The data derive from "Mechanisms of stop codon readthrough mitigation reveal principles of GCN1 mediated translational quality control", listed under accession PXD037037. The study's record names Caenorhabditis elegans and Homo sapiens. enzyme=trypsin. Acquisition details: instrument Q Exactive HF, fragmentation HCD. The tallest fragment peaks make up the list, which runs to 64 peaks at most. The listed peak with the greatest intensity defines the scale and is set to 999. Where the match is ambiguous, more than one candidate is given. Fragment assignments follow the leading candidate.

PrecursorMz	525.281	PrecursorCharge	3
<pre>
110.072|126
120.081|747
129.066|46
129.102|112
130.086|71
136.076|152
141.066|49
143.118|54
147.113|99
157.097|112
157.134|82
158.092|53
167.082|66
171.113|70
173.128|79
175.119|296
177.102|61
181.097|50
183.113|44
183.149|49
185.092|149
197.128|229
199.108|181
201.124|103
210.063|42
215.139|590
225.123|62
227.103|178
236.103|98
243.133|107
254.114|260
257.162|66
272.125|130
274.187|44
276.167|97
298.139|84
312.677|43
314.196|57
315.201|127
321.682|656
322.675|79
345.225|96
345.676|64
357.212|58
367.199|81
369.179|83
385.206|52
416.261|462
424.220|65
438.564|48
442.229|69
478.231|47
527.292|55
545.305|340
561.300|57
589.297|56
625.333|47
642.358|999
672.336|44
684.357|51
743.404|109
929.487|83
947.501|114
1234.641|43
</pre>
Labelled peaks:
642.358 y6
120.081 imm(F)
321.682 y6++
215.139 a2
416.261 y4
545.305 y5
175.119 y1
254.114 int PSS-H2O
199.108 int TP
227.103 int PE
185.092 int PS
272.125 int PSS
947.501 y9
157.097 int PS-CO
743.404 y7
243.133 b2
201.124 int SI
345.225 y3
298.139 int PEA
929.487 y9-H2O
369.179 int PEAA
173.128 int SI-CO
171.113 int IG
442.229 int PSSIG
167.082 int PS-H2O
257.162 y2-NH3
225.123 b2-H2O
589.297 int PSSIGF
527.292 y5-H2O
143.118 int IG-CO
158.092 y1-NH3
385.206 int LPSS
684.357 b7
181.097 int TP-H2O
625.333 y6-NH3
183.113 int SI-H2O
274.187 y2
312.677 y6-H2O++
1234.641 y12
Shortlist:
1. ELPSSIGFTPEAAVR [99%]
Molecular formula: C70H112N18O23
Explained intensity: 77%
Bonds covered: 11 of 14
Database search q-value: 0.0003
Taxon: Caenorhabditis elegans